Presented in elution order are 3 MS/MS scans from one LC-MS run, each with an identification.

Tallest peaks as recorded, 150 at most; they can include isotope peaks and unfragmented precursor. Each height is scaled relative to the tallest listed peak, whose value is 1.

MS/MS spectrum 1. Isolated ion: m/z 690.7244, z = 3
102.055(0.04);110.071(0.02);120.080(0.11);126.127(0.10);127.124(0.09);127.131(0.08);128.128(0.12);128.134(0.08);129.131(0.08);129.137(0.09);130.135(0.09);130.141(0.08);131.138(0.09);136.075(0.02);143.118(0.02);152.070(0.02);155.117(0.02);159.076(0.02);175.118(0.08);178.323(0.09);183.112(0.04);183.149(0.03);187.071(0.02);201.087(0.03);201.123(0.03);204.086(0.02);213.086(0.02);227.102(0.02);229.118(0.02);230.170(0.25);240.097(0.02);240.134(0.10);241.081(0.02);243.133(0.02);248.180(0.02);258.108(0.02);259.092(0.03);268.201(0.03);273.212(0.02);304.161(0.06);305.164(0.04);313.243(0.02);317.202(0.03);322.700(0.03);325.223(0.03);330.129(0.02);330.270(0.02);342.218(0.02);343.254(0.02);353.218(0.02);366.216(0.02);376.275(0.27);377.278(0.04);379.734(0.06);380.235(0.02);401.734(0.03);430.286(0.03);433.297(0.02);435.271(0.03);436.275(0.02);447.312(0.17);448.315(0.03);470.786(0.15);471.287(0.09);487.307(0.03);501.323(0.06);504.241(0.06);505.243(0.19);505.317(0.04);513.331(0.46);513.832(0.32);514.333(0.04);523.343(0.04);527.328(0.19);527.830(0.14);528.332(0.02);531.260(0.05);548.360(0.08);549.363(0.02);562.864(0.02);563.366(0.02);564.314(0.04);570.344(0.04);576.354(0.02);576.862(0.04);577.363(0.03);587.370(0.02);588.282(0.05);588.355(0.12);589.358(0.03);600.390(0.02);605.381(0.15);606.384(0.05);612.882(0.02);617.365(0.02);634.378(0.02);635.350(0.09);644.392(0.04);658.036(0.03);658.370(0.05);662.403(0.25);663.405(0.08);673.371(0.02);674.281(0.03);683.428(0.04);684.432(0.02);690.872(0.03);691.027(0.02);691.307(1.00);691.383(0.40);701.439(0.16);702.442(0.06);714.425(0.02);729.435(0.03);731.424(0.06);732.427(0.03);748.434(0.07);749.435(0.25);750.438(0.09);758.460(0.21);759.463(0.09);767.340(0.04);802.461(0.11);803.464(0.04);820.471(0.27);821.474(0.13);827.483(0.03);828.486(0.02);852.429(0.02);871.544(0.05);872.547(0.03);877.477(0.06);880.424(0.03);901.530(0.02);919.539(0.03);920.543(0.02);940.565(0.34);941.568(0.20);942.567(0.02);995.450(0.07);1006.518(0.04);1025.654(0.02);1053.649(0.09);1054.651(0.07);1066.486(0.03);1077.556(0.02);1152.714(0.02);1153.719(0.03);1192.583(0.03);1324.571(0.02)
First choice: [TMT6plex]-SLASLGLS[Phospho]LVASGGTAK[TMT6plex]
P(correct): 0.99
Close rivals: none
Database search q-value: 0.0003
Protein: Bifunctional purine biosynthesis protein ATIC (Atic, Q9CWJ9)
Stretches of unproven order: S8-L9
Assigned peaks: 376.275 (y1) | 447.312 (y2) | 548.360 (y3) | 605.381 (y4) | 662.403 (y5) | 749.435 (y6) | 820.471 (y7) | 919.539 (y8) | 317.202 (b1) | 430.286 (b2) | 501.323 (b3) | 588.355 (b4) | 701.439 (b5) | 758.460 (b6) | 871.544 (b7) | 587.370 (y4-H2O) | 644.392 (y5-H2O) | 322.700 (y5-H2O++) | 731.424 (y6-H2O) | 366.216 (y6-H2O++) | 802.461 (y7-H2O) | 401.734 (y7-H2O++) | 901.530 (y8-H2O) | 570.344 (b4-H2O) | 683.428 (b5-H2O) | 940.565 (b8-H3PO4) | 1053.649 (b9-H3PO4) | 1152.714 (b10-H3PO4) | 159.076 (int(AS)) | 183.112 (int(SL-H2O)) | 201.123 (int(SL)) | 230.170 (whole tag) | 126.127 (tag reporter) | 127.124 (tag reporter) | 127.131 (tag reporter) | 128.128 (tag reporter) | 128.134 (tag reporter) | 129.131 (tag reporter) | 129.137 (tag reporter) | 130.135 (tag reporter) | 130.141 (tag reporter) | 131.138 (tag reporter) | 377.278 (y1 isotope) | 448.315 (y2 isotope) | 549.363 (y3 isotope) | 589.358 (b4 isotope) | 606.384 (y4 isotope) | 663.405 (y5 isotope) | 684.432 (b5-H2O isotope) | 702.442 (b5 isotope) | 732.427 (y6-H2O isotope) | 750.438 (y6 isotope) | 759.463 (b6 isotope) | 803.464 (y7-H2O isotope) | 821.474 (y7 isotope) | 872.547 (b7 isotope) | 920.543 (y8 isotope) | 941.568 (b8-H3PO4 isotope) | 942.567 (b8-H3PO4 2nd isotope) | 1054.651 (b9-H3PO4 isotope) | 1153.719 (b10-H3PO4 isotope)

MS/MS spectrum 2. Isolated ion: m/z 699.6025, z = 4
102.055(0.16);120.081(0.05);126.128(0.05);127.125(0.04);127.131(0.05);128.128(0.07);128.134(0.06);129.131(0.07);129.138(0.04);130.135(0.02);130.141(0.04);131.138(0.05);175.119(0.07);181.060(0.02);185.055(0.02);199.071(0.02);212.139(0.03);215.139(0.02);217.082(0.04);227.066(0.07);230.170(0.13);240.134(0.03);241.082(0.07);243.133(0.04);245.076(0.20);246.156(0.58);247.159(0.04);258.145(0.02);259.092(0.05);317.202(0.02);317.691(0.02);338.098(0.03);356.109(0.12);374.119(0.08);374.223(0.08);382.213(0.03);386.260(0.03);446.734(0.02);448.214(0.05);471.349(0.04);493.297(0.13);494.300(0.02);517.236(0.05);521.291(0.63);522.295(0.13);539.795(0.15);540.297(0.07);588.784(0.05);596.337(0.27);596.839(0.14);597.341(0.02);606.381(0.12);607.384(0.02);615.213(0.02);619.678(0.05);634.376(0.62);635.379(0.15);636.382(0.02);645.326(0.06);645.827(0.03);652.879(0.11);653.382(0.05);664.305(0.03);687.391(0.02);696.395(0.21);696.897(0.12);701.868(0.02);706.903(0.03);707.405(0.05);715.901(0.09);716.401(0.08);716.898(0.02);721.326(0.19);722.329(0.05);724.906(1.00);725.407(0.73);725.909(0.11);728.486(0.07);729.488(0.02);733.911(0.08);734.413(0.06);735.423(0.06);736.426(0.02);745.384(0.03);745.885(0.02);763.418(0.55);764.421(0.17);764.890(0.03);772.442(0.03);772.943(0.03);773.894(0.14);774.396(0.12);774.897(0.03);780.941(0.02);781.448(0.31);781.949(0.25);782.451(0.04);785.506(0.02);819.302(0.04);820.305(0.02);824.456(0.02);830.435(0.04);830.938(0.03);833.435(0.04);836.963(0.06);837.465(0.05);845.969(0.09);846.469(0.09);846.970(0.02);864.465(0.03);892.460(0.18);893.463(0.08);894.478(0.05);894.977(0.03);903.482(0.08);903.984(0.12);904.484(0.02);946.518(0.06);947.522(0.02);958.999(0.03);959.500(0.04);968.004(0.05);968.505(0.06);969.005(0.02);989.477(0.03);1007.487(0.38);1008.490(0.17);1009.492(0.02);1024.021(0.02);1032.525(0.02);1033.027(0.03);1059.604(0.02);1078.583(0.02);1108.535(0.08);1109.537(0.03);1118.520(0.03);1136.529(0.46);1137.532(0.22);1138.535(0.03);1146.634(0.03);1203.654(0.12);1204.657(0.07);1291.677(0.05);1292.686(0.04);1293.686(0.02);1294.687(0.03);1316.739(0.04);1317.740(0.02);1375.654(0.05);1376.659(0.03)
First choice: [TMT6plex]-SGFIEEDELGSILK[TMT6plex]GFS[Phospho]SDAR
P(correct): 0.95
Close rivals: none
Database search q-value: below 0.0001
Protein: Parvalbumin alpha (Pvalb, P32848)
Stretches of unproven order: G15-F16, S18-D19
Assigned peaks: 175.119 (y1) | 246.156 (y2) | 448.214 (y4) | 615.213 (y5) | 819.302 (y7) | 588.784 (y8++) | 645.326 (y9++) | 701.868 (y10++) | 745.384 (y11++) | 773.894 (y12++) | 830.435 (y13++) | 317.202 (b1) | 374.223 (b2) | 521.291 (b3) | 634.376 (b4) | 763.418 (b5) | 892.460 (b6) | 1007.487 (b7) | 1136.529 (b8) | 517.236 (y5-H3PO4) | 664.305 (y6-H3PO4) | 721.326 (y7-H3PO4) | 1078.583 (y8-H3PO4) | 539.795 (y8-H3PO4++) | 596.337 (y9-H3PO4++) | 652.879 (y10-H3PO4++) | 696.395 (y11-H3PO4++) | 724.906 (y12-H3PO4++) | 764.890 (y12-H2O++) | 781.448 (y13-H3PO4++) | 845.969 (y14-H3PO4++) | 903.482 (y15-H3PO4++) | 968.004 (y16-H3PO4++) | 1032.525 (y17-H3PO4++) | 989.477 (b7-H2O) | 1118.520 (b8-H2O) | 1375.654 (b11-H2O) | 493.297 (a3) | 606.381 (a4) | 735.423 (a5) | 864.465 (a6) | 1108.535 (a8) | 215.139 (int(IE-CO)) | 217.082 (int(ED-CO)) | 227.066 (int(ED-H2O)) | 240.134 (int(LGS-H2O)) | 241.082 (int(EE-H2O)) | 243.133 (int(IE)) | 245.076 (int(ED)) | 258.145 (int(LGS)) | 259.092 (int(EE)) | 356.109 (int(EED-H2O)) | 374.119 (int(EED)) | 471.349 (int(LK[TMT6plex])) | 102.055 (imm(E)) | 120.081 (imm(F)) | 230.170 (whole tag) | 126.128 (tag reporter) | 127.125 (tag reporter) | 127.131 (tag reporter) | 128.128 (tag reporter) | 128.134 (tag reporter) | 129.131 (tag reporter) | 129.138 (tag reporter) | 130.135 (tag reporter) | 130.141 (tag reporter) | 131.138 (tag reporter) | 247.159 (y2 isotope) | 494.300 (a3 isotope) | 522.295 (b3 isotope) | 540.297 (y8-H3PO4++ isotope) | 596.839 (y9-H3PO4++ isotope) | 597.341 (y9-H3PO4++ 2nd isotope) | 607.384 (a4 isotope) | 635.379 (b4 isotope) | 636.382 (b4 2nd isotope) | 645.827 (y9++ isotope) | 653.382 (y10-H3PO4++ isotope) | 696.897 (y11-H3PO4++ isotope) | 722.329 (y7-H3PO4 isotope) | 725.407 (y12-H3PO4++ isotope) | 725.909 (y12-H3PO4++ 2nd isotope) | 736.426 (a5 isotope) | 745.885 (y11++ isotope) | 764.421 (b5 isotope) | 774.396 (y12++ isotope) | 774.897 (y12++ 2nd isotope) | 781.949 (y13-H3PO4++ isotope) | 782.451 (y13-H3PO4++ 2nd isotope) | 820.305 (y7 isotope) | 830.938 (y13++ isotope) | 846.469 (y14-H3PO4++ isotope) | 846.970 (y14-H3PO4++ 2nd isotope) | 893.463 (b6 isotope) | 903.984 (y15-H3PO4++ isotope) | 904.484 (y15-H3PO4++ 2nd isotope) | 968.505 (y16-H3PO4++ isotope) | 969.005 (y16-H3PO4++ 2nd isotope) | 1008.490 (b7 isotope) | 1009.492 (b7 2nd isotope) | 1033.027 (y17-H3PO4++ isotope) | 1109.537 (a8 isotope) | 1137.532 (b8 isotope) | 1138.535 (b8 2nd isotope) | 1376.659 (b11-H2O isotope)

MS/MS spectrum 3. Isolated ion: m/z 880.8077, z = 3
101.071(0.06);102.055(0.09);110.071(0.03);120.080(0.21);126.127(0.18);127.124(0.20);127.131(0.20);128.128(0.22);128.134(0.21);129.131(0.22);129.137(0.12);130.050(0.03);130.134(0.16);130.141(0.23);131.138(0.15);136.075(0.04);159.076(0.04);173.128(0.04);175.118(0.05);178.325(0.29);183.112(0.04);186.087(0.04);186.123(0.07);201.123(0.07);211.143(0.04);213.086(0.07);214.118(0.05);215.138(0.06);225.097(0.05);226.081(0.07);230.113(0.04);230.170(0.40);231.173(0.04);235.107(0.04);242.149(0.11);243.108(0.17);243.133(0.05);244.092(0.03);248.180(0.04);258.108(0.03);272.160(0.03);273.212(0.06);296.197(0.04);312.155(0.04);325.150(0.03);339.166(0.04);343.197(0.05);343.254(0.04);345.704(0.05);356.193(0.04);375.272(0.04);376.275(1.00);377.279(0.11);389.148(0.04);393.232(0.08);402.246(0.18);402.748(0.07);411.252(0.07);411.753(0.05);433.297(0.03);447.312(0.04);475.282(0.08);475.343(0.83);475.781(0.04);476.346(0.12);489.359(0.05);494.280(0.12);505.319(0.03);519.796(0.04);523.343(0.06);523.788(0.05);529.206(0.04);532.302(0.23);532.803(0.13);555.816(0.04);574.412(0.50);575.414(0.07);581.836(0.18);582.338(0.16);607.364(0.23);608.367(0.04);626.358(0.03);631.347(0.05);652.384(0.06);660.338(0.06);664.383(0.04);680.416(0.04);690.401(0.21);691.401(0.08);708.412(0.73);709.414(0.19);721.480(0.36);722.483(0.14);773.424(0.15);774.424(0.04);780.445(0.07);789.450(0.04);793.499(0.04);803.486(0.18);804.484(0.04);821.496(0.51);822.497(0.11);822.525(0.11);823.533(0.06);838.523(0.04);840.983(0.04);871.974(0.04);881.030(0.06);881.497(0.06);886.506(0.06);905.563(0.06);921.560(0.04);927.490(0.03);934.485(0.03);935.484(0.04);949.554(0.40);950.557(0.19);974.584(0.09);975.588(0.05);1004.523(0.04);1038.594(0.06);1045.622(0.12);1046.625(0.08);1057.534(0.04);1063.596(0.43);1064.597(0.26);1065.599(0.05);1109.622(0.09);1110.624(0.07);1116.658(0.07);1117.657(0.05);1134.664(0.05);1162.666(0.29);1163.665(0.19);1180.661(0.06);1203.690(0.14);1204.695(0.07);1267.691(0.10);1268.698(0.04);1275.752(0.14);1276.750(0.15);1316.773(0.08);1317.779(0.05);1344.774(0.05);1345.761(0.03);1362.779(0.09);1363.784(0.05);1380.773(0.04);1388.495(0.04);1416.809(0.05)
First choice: [TMT6plex]-YTLTIQNVLSAAS[Phospho]M[Oxidation]TFVVK[TMT6plex]
P(correct): 0.99
Close rivals: none
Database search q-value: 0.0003
Protein: Titin (Ttn, A2ASS6)
Stretches of unproven order: A11-M14
Assigned peaks: 376.275 (y1) | 475.343 (y2) | 574.412 (y3) | 721.480 (y4) | 822.525 (y5) | 393.232 (b1) | 494.280 (b2) | 607.364 (b3) | 708.412 (b4) | 821.496 (b5) | 949.554 (b6) | 1063.596 (b7) | 1162.666 (b8) | 1275.752 (b9) | 1362.779 (b10) | 905.563 (y6-CH4SO) | 519.796 (y7-H3PO4++) | 1109.622 (y8-H3PO4) | 1180.661 (y9-H3PO4) | 1267.691 (y10-H3PO4) | 1380.773 (y11-H3PO4) | 690.401 (b4-H2O) | 803.486 (b5-H2O) | 1344.774 (b10-H2O) | 680.416 (a4) | 793.499 (a5) | 921.560 (a6) | 1134.664 (a8) | 159.076 (int(SA)) | 173.128 (int(LS-CO)) | 183.112 (int(LS-H2O)) | 186.123 (int(NV-CO)) | 201.123 (int(LS)) | 214.118 (int(NV)) | 215.138 (int(TL)) | 230.113 (int(SAA)) | 242.149 (int(IQ)) | 243.108 (int(QN)) | 272.160 (int(LSA)) | 343.197 (int(TIQ)) | 356.193 (int(IQN)) | 101.071 (imm(Q)) | 120.080 (imm(F)) | 136.075 (imm(Y)) | 230.170 (whole tag) | 126.127 (tag reporter) | 127.124 (tag reporter) | 127.131 (tag reporter) | 128.128 (tag reporter) | 128.134 (tag reporter) | 129.131 (tag reporter) | 129.137 (tag reporter) | 130.134 (tag reporter) | 130.141 (tag reporter) | 131.138 (tag reporter) | 231.173 (whole tag isotope) | 377.279 (y1 isotope) | 476.346 (y2 isotope) | 575.414 (y3 isotope) | 608.367 (b3 isotope) | 691.401 (b4-H2O isotope) | 709.414 (b4 isotope) | 722.483 (y4 isotope) | 804.484 (b5-H2O isotope) | 822.497 (b5 isotope) | 823.533 (y5 isotope) | 950.557 (b6 isotope) | 1064.597 (b7 isotope) | 1065.599 (b7 2nd isotope) | 1110.624 (y8-H3PO4 isotope) | 1163.665 (b8 isotope) | 1268.698 (y10-H3PO4 isotope) | 1276.750 (b9 isotope) | 1363.784 (b10 isotope)

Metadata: Taxonomy: Mus musculus. The proteins were cleaved with trypsin. Mass spectrometer: Orbitrap Fusion Lumos.